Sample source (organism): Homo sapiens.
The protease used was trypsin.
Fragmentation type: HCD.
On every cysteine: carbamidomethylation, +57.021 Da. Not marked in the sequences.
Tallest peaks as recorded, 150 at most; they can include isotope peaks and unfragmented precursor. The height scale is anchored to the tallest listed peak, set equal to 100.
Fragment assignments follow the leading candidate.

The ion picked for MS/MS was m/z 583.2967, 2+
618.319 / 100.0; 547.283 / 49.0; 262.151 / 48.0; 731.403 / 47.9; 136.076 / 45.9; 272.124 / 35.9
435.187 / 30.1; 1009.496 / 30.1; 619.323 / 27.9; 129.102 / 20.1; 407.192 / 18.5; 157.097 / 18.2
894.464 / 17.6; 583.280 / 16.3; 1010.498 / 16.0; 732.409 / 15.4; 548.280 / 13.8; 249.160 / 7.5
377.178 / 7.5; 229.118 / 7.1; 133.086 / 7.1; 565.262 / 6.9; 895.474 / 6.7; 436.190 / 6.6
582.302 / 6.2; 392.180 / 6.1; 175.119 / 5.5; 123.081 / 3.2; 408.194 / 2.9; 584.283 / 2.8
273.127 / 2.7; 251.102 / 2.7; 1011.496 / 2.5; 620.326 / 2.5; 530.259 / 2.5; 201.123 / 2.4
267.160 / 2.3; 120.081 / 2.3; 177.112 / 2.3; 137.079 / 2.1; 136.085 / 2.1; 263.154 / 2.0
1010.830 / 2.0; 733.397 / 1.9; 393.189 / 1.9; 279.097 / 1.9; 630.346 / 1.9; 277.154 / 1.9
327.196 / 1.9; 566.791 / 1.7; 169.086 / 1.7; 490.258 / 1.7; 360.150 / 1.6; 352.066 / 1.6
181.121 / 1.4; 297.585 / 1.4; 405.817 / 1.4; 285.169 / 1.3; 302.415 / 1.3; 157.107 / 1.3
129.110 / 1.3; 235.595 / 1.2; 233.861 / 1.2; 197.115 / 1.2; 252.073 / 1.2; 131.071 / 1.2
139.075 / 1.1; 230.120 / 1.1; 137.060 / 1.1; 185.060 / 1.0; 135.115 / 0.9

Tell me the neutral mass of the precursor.
First m/z − 1.00728, then × 2: 1164.579 Da.

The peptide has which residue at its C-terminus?
Arginine, R.

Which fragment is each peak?
a1 129.102
Imm-Y 136.076
Imm-Y M+1 137.079
b1 157.097
y1-H2O 157.107
y1 175.119
LD-CO internal 201.123
LD internal 229.118
LD internal M+1 230.120
YI-CO internal 249.160
DY-CO internal 251.102
y2 262.151
y2 M+1 263.154
b2 272.124
b2 M+1 273.127
YI internal 277.154
DY internal 279.097
y3-NH3 360.150
y3 377.178
DYI internal 392.180
a3 407.192
a3 M+1 408.194
b3 435.187
b3 M+1 436.190
y4 490.258
b4-H2O 530.259
y5 547.283
y6 618.319
y6 M+1 619.323
y6 M+2 620.326
y7 731.403
y7 M+1 732.409
y8 894.464
y8 M+1 895.474
y9 1009.496
y9 M+1 1010.498
y9 M+2 1011.496

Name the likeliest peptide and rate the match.
- (carb)-IDYIAGLDSR: very high, 99%

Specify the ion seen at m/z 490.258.
The ion y4 gives the peak at m/z 490.258; it corresponds to the last 4 residues (LDSR), charge 1+.

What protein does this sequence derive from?
Adenine phosphoribosyltransferase (APRT, P07741), residues 58 to 67.

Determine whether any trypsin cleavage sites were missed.
No.

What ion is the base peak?
That peak, m/z 618.319, is y6: the last 6 residues (AGLDSR), charge 1+.